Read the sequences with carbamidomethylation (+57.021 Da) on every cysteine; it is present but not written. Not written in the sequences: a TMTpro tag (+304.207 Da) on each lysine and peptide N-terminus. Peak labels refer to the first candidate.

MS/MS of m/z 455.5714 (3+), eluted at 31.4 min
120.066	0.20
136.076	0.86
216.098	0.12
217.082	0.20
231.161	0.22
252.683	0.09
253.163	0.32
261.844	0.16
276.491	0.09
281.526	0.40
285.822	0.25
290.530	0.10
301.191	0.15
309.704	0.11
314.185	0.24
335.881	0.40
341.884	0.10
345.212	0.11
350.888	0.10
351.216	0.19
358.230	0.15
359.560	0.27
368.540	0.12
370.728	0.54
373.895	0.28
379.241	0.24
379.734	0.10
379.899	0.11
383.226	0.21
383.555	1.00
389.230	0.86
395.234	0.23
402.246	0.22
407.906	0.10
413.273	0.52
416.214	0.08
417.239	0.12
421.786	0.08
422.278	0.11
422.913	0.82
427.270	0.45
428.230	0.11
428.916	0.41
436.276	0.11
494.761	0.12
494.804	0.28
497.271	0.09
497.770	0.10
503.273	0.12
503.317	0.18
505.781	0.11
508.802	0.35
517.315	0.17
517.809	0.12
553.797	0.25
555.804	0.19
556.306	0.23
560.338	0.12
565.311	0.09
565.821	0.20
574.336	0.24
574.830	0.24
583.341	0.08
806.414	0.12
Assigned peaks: {"120.066": "y1 +T", "231.161": "b1 2+ +R", "428.230": "b4 2+ +AS(ph)R", "216.098": "y2-H2O", "217.082": "y2-NH3", "806.414": "y7-H3PO4", "301.191": "b3-H3PO4 2+", "379.241": "b4-H3PO4 2+", "517.315": "b6-H3PO4 2+", "574.336": "b7-H3PO4 2+", "422.913": "precursor-H3PO4 3+", "136.076": "imm. Y"}
Sequences that fit:
- RAS(ph)RIYNT (99%)
Calculated monoisotopic mass: 1363.6934 Da | Mass error: -0.8 ppm | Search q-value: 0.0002 | Protein match: Regulator of G-protein signaling 10 (Rgs10, Q9CQE5) | Species: Mus musculus | Stretches of unproven order: A2-R4, I5-N7

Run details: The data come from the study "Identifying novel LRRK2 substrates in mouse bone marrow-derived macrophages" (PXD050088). The sample is from Mus musculus. The sample: material: bone marrow-derived macrophages. Cleaved with trypsin. Tandem mass spectra were obtained on Orbitrap Eclipse by means of HCD fragmentation.